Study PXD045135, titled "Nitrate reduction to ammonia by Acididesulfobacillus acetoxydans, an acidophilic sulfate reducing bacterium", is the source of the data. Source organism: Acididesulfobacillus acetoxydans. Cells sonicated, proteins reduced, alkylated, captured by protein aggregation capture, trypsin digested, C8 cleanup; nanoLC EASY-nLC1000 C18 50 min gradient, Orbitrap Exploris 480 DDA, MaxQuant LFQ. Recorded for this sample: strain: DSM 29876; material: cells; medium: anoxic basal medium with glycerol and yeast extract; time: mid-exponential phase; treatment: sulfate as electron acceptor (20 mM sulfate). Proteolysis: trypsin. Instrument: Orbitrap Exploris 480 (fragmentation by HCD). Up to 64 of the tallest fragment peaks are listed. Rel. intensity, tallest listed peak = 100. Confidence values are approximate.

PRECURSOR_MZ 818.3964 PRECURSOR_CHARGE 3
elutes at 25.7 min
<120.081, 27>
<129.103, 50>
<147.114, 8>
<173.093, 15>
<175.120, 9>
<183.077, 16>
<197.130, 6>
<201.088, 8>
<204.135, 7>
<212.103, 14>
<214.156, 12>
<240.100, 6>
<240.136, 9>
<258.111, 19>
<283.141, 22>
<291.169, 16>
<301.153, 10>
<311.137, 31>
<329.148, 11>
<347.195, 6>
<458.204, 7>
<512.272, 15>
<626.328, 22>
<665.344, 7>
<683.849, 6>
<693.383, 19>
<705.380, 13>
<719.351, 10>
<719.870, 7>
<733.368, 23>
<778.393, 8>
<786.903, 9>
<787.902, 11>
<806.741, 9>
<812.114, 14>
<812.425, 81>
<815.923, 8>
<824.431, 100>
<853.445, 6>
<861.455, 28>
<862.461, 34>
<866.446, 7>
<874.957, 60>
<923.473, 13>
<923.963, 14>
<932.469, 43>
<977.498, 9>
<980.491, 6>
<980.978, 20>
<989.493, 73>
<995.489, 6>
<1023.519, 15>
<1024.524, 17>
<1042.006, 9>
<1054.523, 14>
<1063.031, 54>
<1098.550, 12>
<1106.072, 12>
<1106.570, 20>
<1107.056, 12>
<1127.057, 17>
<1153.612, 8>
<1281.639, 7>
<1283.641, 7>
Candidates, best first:
1. EAGAFNDTPLADLDSKDYAQRR (near certain)
Calculated monoisotopic mass: 2452.1619 Da | Precursor mass error: +2.2 ppm | Explained intensity: 55% | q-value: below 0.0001 | Order not shown by the fragments: E1-A2, P9-A11, L13-D14, S15-D17, Y18-R21
Peaks accounted for:
120.08: F immonium
173.09: a_2
175.12: y_1
183.08: b_2-H2O
201.09: b_2
240.10: b_3-H2O
258.11: b_3
301.15: a_4
311.14: b_4-H2O
329.15: b_4
347.20: y_5^2+
458.20: b_5-H2O
512.27: y_8^2+
626.33: y_10^2+
683.85: y_11^2+
693.38: y_5
815.92: y_14-NH3^2+
824.43: y_14^2+
866.45: y_15-NH3^2+
874.96: y_15^2+
923.47: y_16-H2O^2+
923.96: y_16-NH3^2+
932.47: y_16^2+
980.49: y_17-H2O^2+
980.98: y_17-NH3^2+
989.49: y_17^2+
1063.03: y_18^2+
1098.55: y_19^2+
1127.06: y_20^2+